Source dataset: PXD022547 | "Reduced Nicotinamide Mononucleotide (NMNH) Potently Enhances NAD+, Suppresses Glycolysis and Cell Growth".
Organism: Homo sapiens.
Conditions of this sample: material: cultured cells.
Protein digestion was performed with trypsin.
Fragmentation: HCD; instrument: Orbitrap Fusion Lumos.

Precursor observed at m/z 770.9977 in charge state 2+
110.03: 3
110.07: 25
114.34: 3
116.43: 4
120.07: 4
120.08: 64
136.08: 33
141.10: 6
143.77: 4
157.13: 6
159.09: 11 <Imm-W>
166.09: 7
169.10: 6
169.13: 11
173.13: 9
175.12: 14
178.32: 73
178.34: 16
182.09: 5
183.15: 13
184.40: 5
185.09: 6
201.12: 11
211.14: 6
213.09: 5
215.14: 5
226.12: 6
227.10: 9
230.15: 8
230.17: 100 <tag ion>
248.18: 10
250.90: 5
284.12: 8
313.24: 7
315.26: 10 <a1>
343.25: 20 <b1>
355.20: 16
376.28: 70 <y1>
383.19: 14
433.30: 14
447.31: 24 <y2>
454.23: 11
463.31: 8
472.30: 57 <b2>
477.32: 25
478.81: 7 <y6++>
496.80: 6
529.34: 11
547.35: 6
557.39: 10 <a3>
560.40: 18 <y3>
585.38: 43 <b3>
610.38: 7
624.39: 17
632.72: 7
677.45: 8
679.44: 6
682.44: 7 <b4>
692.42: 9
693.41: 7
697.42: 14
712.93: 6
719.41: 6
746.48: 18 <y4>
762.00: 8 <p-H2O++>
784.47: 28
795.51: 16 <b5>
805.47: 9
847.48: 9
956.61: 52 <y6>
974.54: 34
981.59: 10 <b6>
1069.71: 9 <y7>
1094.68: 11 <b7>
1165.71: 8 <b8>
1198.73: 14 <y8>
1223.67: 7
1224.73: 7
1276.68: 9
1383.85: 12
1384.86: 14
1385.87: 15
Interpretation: [+229.1629]-LELPLWLAK[+229.1629]
Confidence: 0.99
Modified residues: a TMT 6/10/11-plex tag on the N-terminus and a TMT 6/10/11-plex tag on K9 | Error: +0.9 ppm | Protein: DNA replication complex GINS protein PSF3 (GINS3, Q9BRX5) | Protein's organism: Homo sapiens | Stretches of unproven order: none